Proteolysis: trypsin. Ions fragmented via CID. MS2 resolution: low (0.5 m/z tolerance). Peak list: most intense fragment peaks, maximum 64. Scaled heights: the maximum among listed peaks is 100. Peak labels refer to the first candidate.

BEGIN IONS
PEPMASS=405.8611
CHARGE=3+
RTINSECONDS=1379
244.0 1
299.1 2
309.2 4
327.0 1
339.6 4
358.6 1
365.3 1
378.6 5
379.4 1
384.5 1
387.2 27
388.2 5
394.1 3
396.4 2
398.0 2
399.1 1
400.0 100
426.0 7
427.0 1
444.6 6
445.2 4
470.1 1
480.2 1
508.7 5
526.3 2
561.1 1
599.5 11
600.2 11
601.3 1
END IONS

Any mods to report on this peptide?
Yes, the peptide is modified: oxidation on M7.

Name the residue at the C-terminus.
R, arginine.

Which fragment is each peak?
* 309.2 = y5++
* 387.2 = y7++ +GV
* 508.7 = y9++ +GW
* 599.5 = b6
* 600.2 = y5-NH3
* 400.0 = parent-H2O+++
* 601.3 = y5-NH3 13C

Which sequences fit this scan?
- QAGWGVM[Oxidation]ASHR	99%

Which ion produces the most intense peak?
The signal at m/z 400.0 corresponds to parent-H2O+++, namely the whole peptide after loss of water.

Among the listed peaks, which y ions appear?
y5, y7 and y9.